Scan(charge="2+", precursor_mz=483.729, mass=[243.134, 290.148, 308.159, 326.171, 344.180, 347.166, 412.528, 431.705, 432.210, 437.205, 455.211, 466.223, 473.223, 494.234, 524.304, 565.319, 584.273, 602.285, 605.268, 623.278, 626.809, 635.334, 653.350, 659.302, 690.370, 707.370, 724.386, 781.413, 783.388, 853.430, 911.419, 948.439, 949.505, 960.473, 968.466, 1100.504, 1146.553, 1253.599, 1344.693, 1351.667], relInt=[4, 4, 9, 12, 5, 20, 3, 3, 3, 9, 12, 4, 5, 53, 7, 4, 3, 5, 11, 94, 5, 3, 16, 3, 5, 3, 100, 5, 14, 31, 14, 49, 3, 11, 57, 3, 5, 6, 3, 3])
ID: EK[hydroxyisobutyryl]EFGDR
Match probability: 0.90
Runners-up: none
Mods: hydroxyisobutyrylation on K2; Molecular formula: C41H63N11O16; Calculated mass: 965.4454 Da; Intensity explained: 37%; Bond coverage: 4 of 6; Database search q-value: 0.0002; From protein: Peroxiredoxin-like 2A (Prxl2a, Q9CYH2); Location: 189-195
Marked peaks: [(290.148, "y2"), (347.166, "y3"), (494.234, "y4"), (623.278, "y5"), (344.180, "b2"), (473.223, "b3"), (605.268, "y5-H2O"), (326.171, "b2-H2O"), (455.211, "b3-H2O"), (602.285, "b4-H2O"), (659.302, "b5-H2O")]

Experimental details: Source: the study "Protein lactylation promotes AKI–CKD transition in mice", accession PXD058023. Taxon: Mus musculus. Sample details: material: kidney. Digestion enzyme: trypsin. MS/MS acquired on timsTOF Pro. Fragment m/z values are singly charged equivalents where a charge could be assigned, and as recorded otherwise.